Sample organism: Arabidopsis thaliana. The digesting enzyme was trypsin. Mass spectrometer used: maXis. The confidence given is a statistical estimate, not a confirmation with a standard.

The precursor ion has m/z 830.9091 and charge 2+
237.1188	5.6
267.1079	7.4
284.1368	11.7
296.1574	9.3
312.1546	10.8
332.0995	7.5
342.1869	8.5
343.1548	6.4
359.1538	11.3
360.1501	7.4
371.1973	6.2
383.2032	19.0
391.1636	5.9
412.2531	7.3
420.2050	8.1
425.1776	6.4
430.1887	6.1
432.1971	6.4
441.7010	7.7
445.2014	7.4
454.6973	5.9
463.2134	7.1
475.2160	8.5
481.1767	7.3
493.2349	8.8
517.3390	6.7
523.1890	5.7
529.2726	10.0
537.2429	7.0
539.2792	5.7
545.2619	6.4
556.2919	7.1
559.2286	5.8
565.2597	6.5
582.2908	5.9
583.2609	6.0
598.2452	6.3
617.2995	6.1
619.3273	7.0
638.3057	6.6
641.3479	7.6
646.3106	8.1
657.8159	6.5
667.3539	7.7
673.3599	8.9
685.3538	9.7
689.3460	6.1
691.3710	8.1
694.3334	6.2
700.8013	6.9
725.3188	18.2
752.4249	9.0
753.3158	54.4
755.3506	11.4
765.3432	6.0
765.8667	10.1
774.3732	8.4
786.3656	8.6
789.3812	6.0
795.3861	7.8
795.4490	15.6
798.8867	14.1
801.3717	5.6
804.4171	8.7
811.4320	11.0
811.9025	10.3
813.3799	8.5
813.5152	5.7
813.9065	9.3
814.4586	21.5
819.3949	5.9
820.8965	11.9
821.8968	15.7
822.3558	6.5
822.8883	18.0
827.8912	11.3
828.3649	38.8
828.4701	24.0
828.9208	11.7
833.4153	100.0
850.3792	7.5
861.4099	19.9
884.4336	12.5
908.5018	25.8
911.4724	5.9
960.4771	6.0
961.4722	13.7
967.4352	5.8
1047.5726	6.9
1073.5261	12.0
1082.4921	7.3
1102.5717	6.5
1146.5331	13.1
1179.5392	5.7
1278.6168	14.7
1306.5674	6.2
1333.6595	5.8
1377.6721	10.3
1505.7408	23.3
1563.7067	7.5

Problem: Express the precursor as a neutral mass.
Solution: Multiplying (m/z − 1.00728) by 2 gives a neutral mass of 1659.804 Da.

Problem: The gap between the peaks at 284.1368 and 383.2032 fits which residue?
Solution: Delta = 99.0664; match: valine (V) (residue mass 99.0684).

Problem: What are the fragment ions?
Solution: [(284.1368, "y3"), (383.2032, "y4"), (425.1776, "int. TEGH"), (430.1887, "b5"), (475.2160, "b10^2"), (559.2286, "b6"), (598.2452, "b7-18"), (689.3460, "b14^2"), (725.3188, "a8"), (753.3158, "b8"), (821.8968, "parent-18^2"), (850.3792, "b9"), (908.5018, "y9"), (1102.5717, "y11"), (1179.5392, "b12"), (1278.6168, "b13"), (1377.6721, "b14"), (1505.7408, "b16")]

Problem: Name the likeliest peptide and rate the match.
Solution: GGVDTEGHPVMVVVGAH
Probability correct: 0.99